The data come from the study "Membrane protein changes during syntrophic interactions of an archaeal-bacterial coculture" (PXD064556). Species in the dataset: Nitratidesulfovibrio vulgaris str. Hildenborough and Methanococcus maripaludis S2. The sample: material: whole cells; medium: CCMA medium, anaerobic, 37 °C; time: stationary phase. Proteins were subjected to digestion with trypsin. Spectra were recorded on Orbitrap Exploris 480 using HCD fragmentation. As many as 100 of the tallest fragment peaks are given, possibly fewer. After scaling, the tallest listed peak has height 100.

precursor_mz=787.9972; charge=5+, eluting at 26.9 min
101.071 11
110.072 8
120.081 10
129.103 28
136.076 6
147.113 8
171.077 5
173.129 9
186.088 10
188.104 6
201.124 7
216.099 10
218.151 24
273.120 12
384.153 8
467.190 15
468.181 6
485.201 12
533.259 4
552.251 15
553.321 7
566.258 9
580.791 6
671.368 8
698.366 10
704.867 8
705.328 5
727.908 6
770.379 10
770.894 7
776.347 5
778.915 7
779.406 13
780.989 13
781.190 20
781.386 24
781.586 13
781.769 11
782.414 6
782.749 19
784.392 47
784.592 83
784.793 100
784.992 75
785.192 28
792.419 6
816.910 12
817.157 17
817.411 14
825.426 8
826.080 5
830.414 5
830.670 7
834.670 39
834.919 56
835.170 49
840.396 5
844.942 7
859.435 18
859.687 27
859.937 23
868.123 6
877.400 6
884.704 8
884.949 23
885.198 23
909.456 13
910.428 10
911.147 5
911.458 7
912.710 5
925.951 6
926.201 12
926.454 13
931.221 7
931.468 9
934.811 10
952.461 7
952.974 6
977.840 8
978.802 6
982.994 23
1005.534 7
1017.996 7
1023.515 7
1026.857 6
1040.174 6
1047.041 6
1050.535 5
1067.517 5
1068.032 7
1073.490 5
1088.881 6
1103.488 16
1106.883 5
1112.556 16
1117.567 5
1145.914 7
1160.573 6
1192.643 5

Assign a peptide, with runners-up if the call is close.
QSGQTVADAFEAEKLNIVMGHRPQPKPETAGDEADAK
Est. probability: 0.99
Other possibilities: -

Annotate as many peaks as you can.
101.07 a1 | 110.07 imm(H) | 120.08 imm(F) | 129.10 y1-18 | 147.11 y1 | 188.10 a2 | 201.12 y2-17 | 216.10 b2 | 218.15 y2 | 273.12 b3 | 384.15 b4-17 | 485.20 b5-17 | 533.26 y5 | 552.25 y11^2+ | 776.35 y8 | 784.39 prec-18^5+ | 784.59 prec-17^5+ | 784.79 prec-17^5+ M+1 | 784.99 prec-17^5+ M+2 | 785.19 prec-17^5+ M+3 | 825.43 y23^3+ | 840.40 b9-18 | 868.12 y24^3+ | 877.40 y9 | 911.15 y25^3+ | 934.81 y26^3+ | 952.46 y18^2+ | 977.84 y27^3+ | 1018.00 y19^2+ | 1026.86 y28^3+ | 1050.54 y29^3+ | 1067.52 y20^2+ | 1088.88 y30^3+ | 1103.49 y11 | 1112.56 y31^3+

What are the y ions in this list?
y1, y2, y5, y8, y9, y11, y18, y19, y20, y23, y24, y25, y26, y27, y28, y29, y30 and y31.

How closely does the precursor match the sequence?
That is an error of +9.6 ppm, since the calculated m/z is 787.9897.